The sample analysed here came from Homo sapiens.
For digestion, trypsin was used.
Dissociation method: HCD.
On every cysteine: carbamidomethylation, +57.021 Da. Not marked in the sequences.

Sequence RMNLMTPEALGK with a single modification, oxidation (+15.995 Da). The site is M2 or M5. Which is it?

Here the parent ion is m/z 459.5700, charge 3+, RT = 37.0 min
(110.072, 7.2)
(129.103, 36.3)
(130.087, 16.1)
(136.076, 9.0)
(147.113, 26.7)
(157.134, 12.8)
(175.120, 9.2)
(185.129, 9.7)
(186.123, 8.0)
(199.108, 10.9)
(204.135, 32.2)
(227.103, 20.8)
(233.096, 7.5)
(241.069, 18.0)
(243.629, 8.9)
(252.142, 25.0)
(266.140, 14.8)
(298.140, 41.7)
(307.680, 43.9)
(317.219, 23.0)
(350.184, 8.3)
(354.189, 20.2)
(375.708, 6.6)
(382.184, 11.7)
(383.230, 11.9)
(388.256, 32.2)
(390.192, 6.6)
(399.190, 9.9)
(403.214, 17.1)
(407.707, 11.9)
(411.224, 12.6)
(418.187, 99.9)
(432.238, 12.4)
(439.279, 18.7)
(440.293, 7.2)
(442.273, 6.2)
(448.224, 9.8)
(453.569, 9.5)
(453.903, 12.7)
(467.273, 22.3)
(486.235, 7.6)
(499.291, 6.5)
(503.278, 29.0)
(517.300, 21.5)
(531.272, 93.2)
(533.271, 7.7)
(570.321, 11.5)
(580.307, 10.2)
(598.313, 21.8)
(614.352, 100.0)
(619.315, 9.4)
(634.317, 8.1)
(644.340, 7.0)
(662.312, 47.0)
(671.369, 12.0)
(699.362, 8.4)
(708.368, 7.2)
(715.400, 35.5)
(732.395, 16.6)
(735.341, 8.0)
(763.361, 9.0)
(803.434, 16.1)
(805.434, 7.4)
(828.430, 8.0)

Evidence: b4(2+) at 266.140, b3 at 418.187 and b4 at 531.272. Fits M2. Does not fit M5. The modified residue is M2: RM(ox)NLMTPEALGK.

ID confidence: 90%
Annotated peaks: y6 at 614.35, b3 at 418.19, b4 at 531.27, b5 at 662.31, y6(2+) at 307.68, int PEA at 298.14, y1-H2O at 129.10, y7 at 715.40, y2 at 204.14, y4 at 388.26, a4 at 503.28, y1 at 147.11, y3 at 317.22, b4-CH4SO at 467.27, b5-CH4SO at 598.31, y5 at 517.30, int PE at 227.10, b3-CH4SO at 354.19, y1-NH3 at 130.09, b4(2+) at 266.14, int AL-CO at 157.13, prec-H2O(3+)+i at 453.90, int PEAL at 411.22, b6(2+) at 382.18, int TP at 199.11, int TPEA at 399.19, int AL at 185.13, prec-H2O(3+) at 453.57, b6 at 763.36, b6-CH4SO at 699.36, a5 at 634.32, y2-H2O at 186.12, y8-H2O at 828.43, int MT at 233.10, a3 at 390.19, y5-H2O at 499.29